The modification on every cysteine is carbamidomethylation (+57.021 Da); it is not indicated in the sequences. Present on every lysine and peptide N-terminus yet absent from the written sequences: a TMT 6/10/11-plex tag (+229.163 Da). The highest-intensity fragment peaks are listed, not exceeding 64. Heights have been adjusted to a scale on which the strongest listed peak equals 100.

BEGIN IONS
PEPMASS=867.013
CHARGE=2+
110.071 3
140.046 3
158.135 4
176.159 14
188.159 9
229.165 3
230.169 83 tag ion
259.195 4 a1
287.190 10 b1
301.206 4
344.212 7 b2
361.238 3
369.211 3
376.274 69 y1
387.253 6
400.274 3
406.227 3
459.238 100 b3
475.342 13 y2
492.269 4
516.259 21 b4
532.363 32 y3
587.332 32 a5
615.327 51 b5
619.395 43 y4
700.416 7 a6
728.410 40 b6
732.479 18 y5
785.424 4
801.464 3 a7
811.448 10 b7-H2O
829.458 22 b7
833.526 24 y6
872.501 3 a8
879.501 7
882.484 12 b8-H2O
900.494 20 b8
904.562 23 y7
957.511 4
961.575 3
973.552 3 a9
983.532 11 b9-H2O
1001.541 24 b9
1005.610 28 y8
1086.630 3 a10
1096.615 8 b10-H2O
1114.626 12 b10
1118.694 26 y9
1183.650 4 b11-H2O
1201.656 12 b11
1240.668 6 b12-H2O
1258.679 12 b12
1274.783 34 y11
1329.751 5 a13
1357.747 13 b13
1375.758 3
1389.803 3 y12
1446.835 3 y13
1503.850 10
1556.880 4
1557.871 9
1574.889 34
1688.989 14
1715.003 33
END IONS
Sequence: GGDGVLTATLSGVK
Conf.: confident
Share of listed intensity explained: 82% | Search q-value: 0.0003 | From protein: Calponin-homology (CH) domain-containing protein (NEMVEDRAFT_v1g240553, A7RTE6) | Protein positions: 1261-1274 | Measured neutral mass: 1732.011 Da | Residues whose order the peaks leave open: none

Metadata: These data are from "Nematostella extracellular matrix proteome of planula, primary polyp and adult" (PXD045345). Organism: Nematostella vectensis. Recorded for this sample: material: decellularized mesoglea (extracellular matrix). The peptides come from proteins digested with trypsin. MS/MS acquired on Q Exactive.